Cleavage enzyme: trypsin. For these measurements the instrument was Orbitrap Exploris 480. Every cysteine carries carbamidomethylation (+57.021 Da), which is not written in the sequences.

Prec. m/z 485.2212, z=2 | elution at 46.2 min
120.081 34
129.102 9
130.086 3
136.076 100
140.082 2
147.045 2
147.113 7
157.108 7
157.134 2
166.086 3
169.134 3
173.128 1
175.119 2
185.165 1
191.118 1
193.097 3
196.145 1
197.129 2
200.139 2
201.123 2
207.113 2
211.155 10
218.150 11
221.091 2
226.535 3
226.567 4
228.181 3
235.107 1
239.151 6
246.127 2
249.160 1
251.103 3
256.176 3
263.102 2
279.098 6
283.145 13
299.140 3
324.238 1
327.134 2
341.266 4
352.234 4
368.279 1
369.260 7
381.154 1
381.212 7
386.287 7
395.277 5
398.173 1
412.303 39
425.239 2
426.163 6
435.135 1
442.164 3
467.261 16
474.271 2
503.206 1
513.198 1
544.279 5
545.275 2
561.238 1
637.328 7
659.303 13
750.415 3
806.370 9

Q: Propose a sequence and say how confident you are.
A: YFDYYAK
Confidence: 0.99

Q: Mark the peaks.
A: y(1) +K = 147.113; y(2) +A = 218.150; y(3) +Y = 381.212; y(4) +Y = 544.279; y(5) +D = 659.303; y(6) +F = 806.370; b(3) +YFD = 426.163; y(1)-H2O = 129.102; y(1)-NH3 = 130.086; y(2)-H2O = 200.139; y(2)-NH3 = 201.123; a(2) = 283.145; a(3) = 398.173; YA-CO internal = 207.113; YA internal = 235.107; DY-CO internal = 251.103; FD internal = 263.102; DY internal = 279.098; YY-CO internal = 299.140; YY internal = 327.134; DYY internal = 442.164; DYYA internal = 513.198; F immonium = 120.081; Y immonium = 136.076